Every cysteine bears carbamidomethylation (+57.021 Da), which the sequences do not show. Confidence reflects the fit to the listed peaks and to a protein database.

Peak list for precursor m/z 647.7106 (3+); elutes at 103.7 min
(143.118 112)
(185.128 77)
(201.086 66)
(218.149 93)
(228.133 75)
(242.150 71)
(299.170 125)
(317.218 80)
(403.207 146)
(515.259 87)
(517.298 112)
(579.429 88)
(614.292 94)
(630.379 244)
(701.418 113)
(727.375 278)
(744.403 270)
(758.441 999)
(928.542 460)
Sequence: LANFGGLAVGLGIGALAEVAK
Reliability: secure, 99%
Modifications: none; Molecular formula: C89H149N23O25; Precursor error: +0.2 ppm; Cleavages seen: 10 of 20; Protein's organism: Mus musculus; Measured neutral mass: 1940.110 Da; Residues the ladder does not order: L1-A2, F4-A8, V9-L11, G12-I13, A17-E18, A20-K21
Fragment assignments:
ion	m/z
b2	185.128
internal AE	201.086
y2	218.149
internal GGL	228.133
internal GLA	242.150
b3	299.170
y3	317.218
y5	517.298
y6	630.379
y7	701.418
b8-NH3	727.375
b8	744.403
y8	758.441
y10	928.542

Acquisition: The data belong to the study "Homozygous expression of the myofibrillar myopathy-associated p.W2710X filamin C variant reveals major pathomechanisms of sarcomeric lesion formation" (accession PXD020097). Sampled organism(s): Mus musculus. The digesting enzyme was trypsin. Run on Q Exactive.